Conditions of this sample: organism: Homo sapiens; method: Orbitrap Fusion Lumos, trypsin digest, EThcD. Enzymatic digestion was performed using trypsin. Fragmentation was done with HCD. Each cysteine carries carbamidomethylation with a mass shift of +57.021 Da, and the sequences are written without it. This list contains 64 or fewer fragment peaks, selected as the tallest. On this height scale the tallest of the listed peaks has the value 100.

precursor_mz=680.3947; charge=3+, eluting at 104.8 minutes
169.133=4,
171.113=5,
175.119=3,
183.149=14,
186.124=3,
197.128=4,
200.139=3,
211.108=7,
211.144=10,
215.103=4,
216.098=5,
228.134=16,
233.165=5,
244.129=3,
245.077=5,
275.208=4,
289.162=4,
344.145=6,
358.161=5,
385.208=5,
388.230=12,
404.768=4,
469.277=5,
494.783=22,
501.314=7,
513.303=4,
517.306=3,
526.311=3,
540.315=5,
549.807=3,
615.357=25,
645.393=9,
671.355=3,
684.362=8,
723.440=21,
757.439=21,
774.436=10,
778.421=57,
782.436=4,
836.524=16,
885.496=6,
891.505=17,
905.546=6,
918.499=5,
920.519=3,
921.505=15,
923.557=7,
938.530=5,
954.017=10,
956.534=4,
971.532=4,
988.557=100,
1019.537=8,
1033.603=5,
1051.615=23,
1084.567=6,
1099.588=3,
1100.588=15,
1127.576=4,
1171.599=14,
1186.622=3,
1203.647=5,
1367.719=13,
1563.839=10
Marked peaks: b2 at 171.113 | y1 at 175.119 | PI-CO internal at 183.149 | PI internal at 211.144 | VD internal at 215.103 | SQ internal at 216.098 | DK internal at 244.129 | y2 at 289.162 | b4 at 385.208 | y3 at 388.230 | y8(2+) at 494.783 | y4 at 501.314 | b5 at 513.303 | b10-H2O(2+) at 517.306 | b10(2+) at 526.311 | y5 at 615.357 | b7 at 723.440 | y6 at 778.421 | b8 at 836.524 | y15(2+) at 885.496 | y7 at 891.505 | b9-H2O at 905.546 | b9 at 923.557 | y8-NH3 at 971.532 | y8 at 988.557 | b10-H2O at 1033.603 | b10 at 1051.615 | y9-NH3 at 1099.588 | y10-NH3 at 1186.622 | y10 at 1203.647
Possible sequences:
#1 LGVDKPIISQPLYNIVNR [0.99]
Mods: none | Elemental formula: C93H155N25O26 | Theoretical neutral mass: 2038.1575 Da | Error: +2.3 ppm | Bonds covered: 15 of 17 | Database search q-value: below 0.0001 | Measured neutral mass: 2038.162 Da
Probably co-isolated: VQVDELMASGKPVPVSYFEGDVVKK (4+), giving b2 at 228.134 | y2 at 275.208 | y6 at 645.393 | y7 at 774.436 | y8 at 921.505 | y9 at 1084.567 | y10 at 1171.599 | y12 at 1367.719 | y14 at 1563.839